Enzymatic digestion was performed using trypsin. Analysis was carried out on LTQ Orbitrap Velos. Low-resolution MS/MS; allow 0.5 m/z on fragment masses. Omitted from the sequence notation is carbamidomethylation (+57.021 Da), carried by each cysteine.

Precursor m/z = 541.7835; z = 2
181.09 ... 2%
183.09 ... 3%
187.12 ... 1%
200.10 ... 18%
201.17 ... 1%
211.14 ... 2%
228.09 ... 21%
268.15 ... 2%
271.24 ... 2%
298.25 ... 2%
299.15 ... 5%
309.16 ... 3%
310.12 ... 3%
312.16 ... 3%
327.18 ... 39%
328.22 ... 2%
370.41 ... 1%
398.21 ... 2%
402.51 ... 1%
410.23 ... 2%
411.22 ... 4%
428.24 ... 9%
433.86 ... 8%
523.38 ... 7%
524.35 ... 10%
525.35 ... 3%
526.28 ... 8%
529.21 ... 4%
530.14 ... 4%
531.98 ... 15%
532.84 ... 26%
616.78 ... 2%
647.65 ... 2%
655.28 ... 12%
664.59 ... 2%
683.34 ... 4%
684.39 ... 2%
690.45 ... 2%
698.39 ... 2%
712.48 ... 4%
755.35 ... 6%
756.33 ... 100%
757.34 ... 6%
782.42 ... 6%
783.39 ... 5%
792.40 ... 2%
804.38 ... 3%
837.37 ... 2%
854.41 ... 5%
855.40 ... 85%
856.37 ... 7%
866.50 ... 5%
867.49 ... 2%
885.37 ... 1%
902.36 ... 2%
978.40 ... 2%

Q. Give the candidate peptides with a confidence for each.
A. NLVTEDVMR(+6)
Confidence in the match: 99%

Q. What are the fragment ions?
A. y1 at 181.09; y2 at 312.16; y4 at 526.28; y5 at 655.28; y6 at 756.33; y7 at 855.40; b2 at 228.09; b3 at 327.18; b4 at 428.24; b8 at 902.36; b3-H2O at 309.16; b3-NH3 at 310.12; b4-H2O at 410.23; a2 at 200.10; a3 at 299.15; prec-H2O++ at 532.84; y6 isotope at 757.34; y7 isotope at 856.37

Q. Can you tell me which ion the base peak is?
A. What appears at m/z 756.33 is y6, namely the last 6 residues (TEDVMR), charge 1+.

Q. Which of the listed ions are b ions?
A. b2, b3, b4 and b8.

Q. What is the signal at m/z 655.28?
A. The peak at m/z 655.28 is assigned to y5, which represents the last 5 residues (EDVMR), charge 1+.

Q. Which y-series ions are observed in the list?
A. y1, y2, y4, y5, y6 and y7.